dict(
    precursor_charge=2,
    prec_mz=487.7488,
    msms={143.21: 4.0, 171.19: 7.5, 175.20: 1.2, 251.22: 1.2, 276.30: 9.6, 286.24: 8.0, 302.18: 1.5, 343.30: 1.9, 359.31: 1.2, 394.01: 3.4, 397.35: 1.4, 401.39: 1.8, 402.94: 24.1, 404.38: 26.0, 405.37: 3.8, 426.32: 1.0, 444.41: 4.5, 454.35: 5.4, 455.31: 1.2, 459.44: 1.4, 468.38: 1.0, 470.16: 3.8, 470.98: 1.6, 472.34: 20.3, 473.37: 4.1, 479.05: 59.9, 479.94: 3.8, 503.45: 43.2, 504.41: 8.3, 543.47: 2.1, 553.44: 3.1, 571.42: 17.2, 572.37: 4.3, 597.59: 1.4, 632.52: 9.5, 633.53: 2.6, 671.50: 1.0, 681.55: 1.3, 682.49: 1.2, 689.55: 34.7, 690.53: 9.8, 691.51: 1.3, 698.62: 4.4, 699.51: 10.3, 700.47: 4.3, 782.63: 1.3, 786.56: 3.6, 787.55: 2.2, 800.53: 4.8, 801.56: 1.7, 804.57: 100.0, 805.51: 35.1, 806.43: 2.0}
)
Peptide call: GIDGEVQTR
Certainty: 0.99
Formula: C39H67N13O16; Explained intensity: 92%; Cleavages seen: 7 of 8; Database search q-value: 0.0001; Organism: Selaginella moellendorffii; Measured neutral mass: 973.483 Da
Annotation: 143.21 is a2, 171.19 is b2, 276.30 is y2, 286.24 is b3, 343.30 is b4, 402.94 is y7++, 404.38 is y3, 405.37 is y3 M+1, 444.41 is a5, 454.35 is b5-H2O, 455.31 is b5-H2O M+1, 472.34 is b5, 473.37 is b5 M+1, 479.05 is precursor-H2O++, 503.45 is y4, 504.41 is y4 M+1, 543.47 is a6, 553.44 is b6-H2O, 571.42 is b6, 572.37 is b6 M+1, 632.52 is y5, 633.53 is y5 M+1, 689.55 is y6, 690.53 is y6 M+1, 699.51 is b7, 700.47 is b7 M+1, 786.56 is y7-H2O, 800.53 is b8, 801.56 is b8 M+1, 804.57 is y7, 805.51 is y7 M+1

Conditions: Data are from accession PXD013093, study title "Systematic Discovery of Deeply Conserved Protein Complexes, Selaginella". Organism of origin: Selaginella moellendorffii. Sample conditions: run type: fraction series; material: green tissue; extract: native protein extract, size exclusion chromatography; fraction: SEC fraction 26. enzyme=trypsin. Acquired on Orbitrap Fusion Lumos. Fragment masses are of low resolution, good to about 0.5 m/z.